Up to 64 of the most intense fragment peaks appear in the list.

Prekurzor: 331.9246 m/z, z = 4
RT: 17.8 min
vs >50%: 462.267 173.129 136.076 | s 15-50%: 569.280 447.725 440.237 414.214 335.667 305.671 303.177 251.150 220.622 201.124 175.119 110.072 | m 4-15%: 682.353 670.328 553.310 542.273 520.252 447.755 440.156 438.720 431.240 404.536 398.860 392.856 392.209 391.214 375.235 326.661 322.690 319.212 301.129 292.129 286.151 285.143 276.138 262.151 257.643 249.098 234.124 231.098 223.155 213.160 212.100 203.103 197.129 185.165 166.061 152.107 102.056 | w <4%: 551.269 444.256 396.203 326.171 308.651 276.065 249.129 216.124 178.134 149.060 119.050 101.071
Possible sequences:
- LHYQLTEHQR (high, 99%)
Mods: none
Formula: C58H89N19O17
Mass error: +0.7 ppm
Matched intensity: 53%
Taxon: Homo sapiens
Order not fixed by the main ion series: none
Peaks accounted for:
imm(Q) 101.07
imm(E) 102.06
imm(H) 110.07
imm(Y) 136.08
y1 175.12
TE-CO internal 203.10
y3^2 220.62
a2 223.16
TE internal 231.10
b2 251.15
y4-H2O^2 276.14
y4^2 285.14
y2-NH3 286.15
YQ internal 292.13
HY internal 301.13
y2 303.18
y5-H2O^2 326.66
y5^2 335.67
y6^2 392.21
b3-H2O 396.20
y9^3 404.54
b3 414.21
y3 440.24
y7-NH3^2 447.73
b4 542.27
y4-H2O 551.27
y4 569.28
y5 670.33

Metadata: The sample was obtained from Homo sapiens. Protein digestion was performed with trypsin. Dissociation method: HCD.